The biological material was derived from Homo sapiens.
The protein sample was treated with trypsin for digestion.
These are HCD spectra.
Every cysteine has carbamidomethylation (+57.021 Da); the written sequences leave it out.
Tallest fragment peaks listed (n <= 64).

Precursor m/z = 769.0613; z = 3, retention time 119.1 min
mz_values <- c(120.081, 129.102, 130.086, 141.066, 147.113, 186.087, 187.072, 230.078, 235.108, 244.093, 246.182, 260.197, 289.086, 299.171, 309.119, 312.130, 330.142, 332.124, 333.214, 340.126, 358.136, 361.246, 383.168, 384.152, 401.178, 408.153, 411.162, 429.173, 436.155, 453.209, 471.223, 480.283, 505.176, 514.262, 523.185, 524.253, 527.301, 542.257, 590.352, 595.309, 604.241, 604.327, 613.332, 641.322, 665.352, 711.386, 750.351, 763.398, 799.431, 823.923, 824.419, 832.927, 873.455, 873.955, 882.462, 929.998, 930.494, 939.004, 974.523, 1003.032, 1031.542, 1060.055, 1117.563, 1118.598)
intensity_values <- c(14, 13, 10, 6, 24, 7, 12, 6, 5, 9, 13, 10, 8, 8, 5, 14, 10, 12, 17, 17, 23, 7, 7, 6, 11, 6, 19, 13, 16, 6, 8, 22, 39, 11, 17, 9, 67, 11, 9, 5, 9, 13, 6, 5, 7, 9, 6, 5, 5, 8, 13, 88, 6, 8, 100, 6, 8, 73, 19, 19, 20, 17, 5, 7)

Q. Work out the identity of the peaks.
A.
129.10	y1-H2O
130.09	y1-NH3
147.11	y1
186.09	GGA internal
187.07	b2
230.08	N[+0.9840]GG internal
244.09	b3
260.20	y2
299.17	GGAL internal
330.14	a5
340.13	b5-H2O
358.14	b5
361.25	y3
401.18	a6
411.16	b6-H2O
429.17	b6
514.26	a7
542.26	b7
590.35	y5
613.33	a8
641.32	b8
711.39	y13(2+)
823.92	y15-H2O(2+)
824.42	y15-NH3(2+)
832.93	y15(2+)
873.46	y16-H2O(2+)
873.96	y16-NH3(2+)
882.46	y16(2+)
930.00	y17-H2O(2+)
930.49	y8-H2O
939.00	y17(2+)
974.52	y18(2+)
1003.03	y19(2+)
1031.54	y20(2+)
1060.06	y21(2+)
1117.56	y22(2+)

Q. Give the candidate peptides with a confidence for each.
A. AN[+0.9840]GGGALVENTTTGISRDTQTLK
Confidence in the match: almost certain

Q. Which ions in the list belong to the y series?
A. y1, y2, y3, y5, y13, y15, y16, y17, y18, y19, y20, y21 and y22.

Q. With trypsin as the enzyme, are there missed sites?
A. 1, namely after R17.